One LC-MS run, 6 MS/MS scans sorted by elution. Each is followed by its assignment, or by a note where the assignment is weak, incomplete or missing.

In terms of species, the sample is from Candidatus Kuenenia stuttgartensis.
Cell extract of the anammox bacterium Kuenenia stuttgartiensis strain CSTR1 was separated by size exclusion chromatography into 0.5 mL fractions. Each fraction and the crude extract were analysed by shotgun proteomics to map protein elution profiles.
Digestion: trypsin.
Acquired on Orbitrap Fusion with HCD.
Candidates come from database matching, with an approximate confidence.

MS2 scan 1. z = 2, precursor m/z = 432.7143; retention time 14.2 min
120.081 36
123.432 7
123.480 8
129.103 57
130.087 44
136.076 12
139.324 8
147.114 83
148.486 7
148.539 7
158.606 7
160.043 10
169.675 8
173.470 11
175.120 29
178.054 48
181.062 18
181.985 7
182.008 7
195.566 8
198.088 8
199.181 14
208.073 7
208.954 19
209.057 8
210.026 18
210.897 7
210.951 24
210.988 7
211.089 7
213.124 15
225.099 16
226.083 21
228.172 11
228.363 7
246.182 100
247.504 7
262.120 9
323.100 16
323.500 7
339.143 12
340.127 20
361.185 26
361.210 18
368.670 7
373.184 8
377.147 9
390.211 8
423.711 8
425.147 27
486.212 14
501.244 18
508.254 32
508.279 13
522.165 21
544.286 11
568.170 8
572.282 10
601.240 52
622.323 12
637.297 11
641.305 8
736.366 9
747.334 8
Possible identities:
#1 QNNFDVK | high, 98%
Mods: none
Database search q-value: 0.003
Measured neutral mass: 863.414 Da
Interpreted peaks:
y_1 147.11
y_2 246.18
y_3 361.21
y_4 508.28
y_5 622.32
y_6 736.37
y_1-H2O 129.10
y_1-NH3 130.09
y_2-H2O 228.17
b_2-H2O 225.10
b_2-NH3 226.08
b_3-H2O 339.14
b_3-NH3 340.13
b_4-H2O 486.21
b_5-H2O 601.24
p-H2O^2 423.71
internal NF 262.12
internal NFD 377.15
immonium F 120.08

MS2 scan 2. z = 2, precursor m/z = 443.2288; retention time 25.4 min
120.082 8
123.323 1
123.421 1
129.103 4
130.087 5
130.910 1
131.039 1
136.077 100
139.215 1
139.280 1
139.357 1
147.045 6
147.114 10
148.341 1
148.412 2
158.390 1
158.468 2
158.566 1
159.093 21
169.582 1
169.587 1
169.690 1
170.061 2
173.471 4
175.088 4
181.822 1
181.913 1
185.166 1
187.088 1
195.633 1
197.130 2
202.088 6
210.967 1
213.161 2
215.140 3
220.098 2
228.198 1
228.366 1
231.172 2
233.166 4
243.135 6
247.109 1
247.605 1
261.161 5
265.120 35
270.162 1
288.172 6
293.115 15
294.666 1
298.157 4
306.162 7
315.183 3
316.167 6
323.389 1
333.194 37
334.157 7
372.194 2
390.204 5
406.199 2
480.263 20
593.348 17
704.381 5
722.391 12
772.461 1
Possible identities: none found
Measured neutral mass: 884.443 Da

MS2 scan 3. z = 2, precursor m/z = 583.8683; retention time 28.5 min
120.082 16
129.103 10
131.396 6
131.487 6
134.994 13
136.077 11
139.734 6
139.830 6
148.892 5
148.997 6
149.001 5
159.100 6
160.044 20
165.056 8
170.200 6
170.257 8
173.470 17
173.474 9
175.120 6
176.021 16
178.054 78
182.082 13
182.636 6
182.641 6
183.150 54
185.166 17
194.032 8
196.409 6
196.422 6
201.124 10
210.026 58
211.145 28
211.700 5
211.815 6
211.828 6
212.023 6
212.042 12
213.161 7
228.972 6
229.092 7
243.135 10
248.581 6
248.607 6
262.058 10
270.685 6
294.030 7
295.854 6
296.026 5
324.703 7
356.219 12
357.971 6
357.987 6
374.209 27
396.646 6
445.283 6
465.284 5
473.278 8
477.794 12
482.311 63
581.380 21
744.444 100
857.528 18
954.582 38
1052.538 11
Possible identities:
#1 VLPIYVPPLR | high, 98%
Mods: none
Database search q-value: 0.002
Measured neutral mass: 1165.722 Da
Interpreted peaks:
y_1 175.12
y_4 482.31
y_5 581.38
y_6 744.44
y_7 857.53
y_8 954.58
y_8^2 477.79
b_2 213.16
y_4-NH3 465.28
a_2 185.17
internal PIY 374.21
internal PIYV 473.28
immonium Y 136.08

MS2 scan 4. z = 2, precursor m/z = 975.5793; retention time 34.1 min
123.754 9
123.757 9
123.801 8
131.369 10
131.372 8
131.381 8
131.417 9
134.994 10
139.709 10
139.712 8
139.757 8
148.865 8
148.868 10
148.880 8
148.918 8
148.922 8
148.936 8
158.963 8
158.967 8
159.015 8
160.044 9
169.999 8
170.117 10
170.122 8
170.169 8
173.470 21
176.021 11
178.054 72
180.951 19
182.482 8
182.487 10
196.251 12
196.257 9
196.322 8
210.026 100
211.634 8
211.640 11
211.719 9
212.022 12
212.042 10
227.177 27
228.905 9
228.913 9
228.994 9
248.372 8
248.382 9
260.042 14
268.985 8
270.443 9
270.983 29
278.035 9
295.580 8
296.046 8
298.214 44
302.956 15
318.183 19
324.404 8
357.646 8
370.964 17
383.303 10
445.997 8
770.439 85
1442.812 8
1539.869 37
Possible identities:
#1 LLAIPPEEILVSSTGIIGK | low, 45%
Measured neutral mass: 1949.144 Da
Interpreted peaks:
y_14 1442.81
y_15 1539.87
y_15^2 770.44
b_2 227.18
b_3 298.21

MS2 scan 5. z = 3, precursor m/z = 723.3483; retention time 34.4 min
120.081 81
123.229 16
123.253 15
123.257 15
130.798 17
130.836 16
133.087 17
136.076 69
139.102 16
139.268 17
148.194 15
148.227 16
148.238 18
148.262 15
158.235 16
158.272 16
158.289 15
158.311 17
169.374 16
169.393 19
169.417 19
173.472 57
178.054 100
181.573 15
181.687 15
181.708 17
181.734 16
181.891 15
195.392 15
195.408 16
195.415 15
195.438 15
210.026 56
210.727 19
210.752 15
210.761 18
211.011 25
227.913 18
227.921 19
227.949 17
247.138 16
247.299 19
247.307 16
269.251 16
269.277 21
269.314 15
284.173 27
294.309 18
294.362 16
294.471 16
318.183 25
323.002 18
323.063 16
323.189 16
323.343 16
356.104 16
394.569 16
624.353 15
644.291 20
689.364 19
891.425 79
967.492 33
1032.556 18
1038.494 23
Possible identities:
#1 LPLNWIDDYFSDYELHK | medium, 65%
Measured neutral mass: 2167.023 Da
Interpreted peaks:
y_2 284.17
y_5 689.36
y_7 891.43
y_8 1038.49
b_5 624.35
b_8 967.49
immonium F 120.08
immonium Y 136.08

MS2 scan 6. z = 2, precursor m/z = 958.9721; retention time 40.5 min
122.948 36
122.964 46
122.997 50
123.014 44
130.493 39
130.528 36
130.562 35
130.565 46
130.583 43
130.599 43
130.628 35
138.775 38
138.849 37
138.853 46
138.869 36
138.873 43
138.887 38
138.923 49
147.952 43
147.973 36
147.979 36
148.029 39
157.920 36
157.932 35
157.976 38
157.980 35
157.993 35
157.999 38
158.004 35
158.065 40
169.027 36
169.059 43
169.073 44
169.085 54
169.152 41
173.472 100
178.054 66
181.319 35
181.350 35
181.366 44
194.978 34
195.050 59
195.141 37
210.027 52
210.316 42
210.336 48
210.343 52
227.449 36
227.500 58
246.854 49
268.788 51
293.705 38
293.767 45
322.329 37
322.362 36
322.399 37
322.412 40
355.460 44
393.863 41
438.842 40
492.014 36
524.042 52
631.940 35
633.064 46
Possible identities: unassigned
Measured neutral mass: 1915.930 Da